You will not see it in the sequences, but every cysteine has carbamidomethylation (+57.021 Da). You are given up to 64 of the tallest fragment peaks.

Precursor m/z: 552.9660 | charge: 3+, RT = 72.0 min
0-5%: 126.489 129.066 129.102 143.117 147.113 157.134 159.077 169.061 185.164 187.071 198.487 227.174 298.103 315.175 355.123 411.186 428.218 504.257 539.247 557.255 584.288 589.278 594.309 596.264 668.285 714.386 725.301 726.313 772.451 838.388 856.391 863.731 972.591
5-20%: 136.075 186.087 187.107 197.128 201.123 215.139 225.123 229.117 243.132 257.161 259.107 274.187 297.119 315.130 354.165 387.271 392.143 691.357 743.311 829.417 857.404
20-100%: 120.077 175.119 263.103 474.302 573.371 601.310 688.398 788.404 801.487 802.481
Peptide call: ELEGQEGILDVSLVR (almost certain)
Modified residues: none | Formula: C71H121N19O26 | Matched intensity: 56% | Cleavages seen: 9 of 14 | Protein match: D-3-phosphoglycerate dehydrogenase (SMACR_03452, A0A8S8ZXM4) | Position in protein: 637-651 | Species: Sordaria macrospora | Measured neutral mass: 1655.876 Da | Stretches of unproven order: E1-L2, E3-Q5, E6-I8
Matched peaks: y1+ at 175.119; y2+ at 274.187; y3+ at 387.271; y4+ at 474.302; y5+ at 573.371; y6+ at 688.398; y7+ at 801.487; b2+ at 243.132; b5+ at 557.255; y2-NH3+ at 257.161; b2-H2O+ at 225.123; b3-H2O+ at 354.165; b4-H2O+ at 411.186; b5-H2O+ at 539.247; b6-H2O+ at 668.285; b8-H2O+ at 838.388; a2+ at 215.139; int(EG-CO) at 159.077; int(EG-H2O) at 169.061; int(GQ) at 186.087; int(EG) at 187.071; int(VS) at 187.107; int(SL) at 201.123; int(IL) at 227.174; int(LD) at 229.117; int(EGQ-H2O) at 297.119; int(EGQ) at 315.130

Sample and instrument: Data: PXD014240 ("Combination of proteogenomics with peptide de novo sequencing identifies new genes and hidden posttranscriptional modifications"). In terms of species, the sample is from Sordaria macrospora. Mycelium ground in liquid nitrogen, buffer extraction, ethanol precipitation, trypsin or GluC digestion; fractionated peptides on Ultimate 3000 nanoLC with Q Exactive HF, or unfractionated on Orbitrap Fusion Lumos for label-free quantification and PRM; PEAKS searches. Sample conditions: strain: R19027 (wild type); genotype: wild type; genome: PRJNA391581; material: mycelium; time: 7 days; medium: BMM liquid medium; method: trypsin digestion, pH 8. The digesting enzyme was trypsin.